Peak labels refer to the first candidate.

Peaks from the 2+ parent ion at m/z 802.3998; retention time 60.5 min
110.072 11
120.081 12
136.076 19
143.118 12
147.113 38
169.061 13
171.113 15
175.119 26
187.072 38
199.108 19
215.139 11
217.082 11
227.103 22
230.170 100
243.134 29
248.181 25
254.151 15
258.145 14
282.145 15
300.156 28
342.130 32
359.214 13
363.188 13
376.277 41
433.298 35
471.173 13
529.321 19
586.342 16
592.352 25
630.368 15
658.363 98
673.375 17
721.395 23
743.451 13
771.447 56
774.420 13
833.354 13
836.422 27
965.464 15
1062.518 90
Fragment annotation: y1 +K(+229.16) at 376.277, y3 +SE at 592.352, y4 +E at 721.395, y5 +D at 836.422, y6 +E at 965.464, y7 +P at 1062.518, b2 +EG at 187.072, b3 +L at 300.156, b2-18 at 169.061, b3-18 at 282.145, internal PED at 342.130, internal PEDE at 471.173, whole tag at 230.170
Top hit: EGLELPEDESEK(+229.16)
How sure: secure, 99%
Also possible: n/a
PTMs: a TMT 6/10/11-plex tag on K12; Mass error: +1.4 ppm; Explained intensity: 43%; Bonds covered: 8 of 11; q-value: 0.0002; Species: Drosophila melanogaster; Neutral mass: 1602.785 Da; Order not fixed by the main ion series: E1-G2, E4-L5, S10-E11

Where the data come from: Sample source (organism): Drosophila melanogaster. Sample details: extract: iPOND streptavidin pull-down of EdU-labelled nascent chromatin; multiplexed conditions: EdU pulse and thymidine chase replicates. Proteins were digested with trypsin. Fragmentation mode: HCD.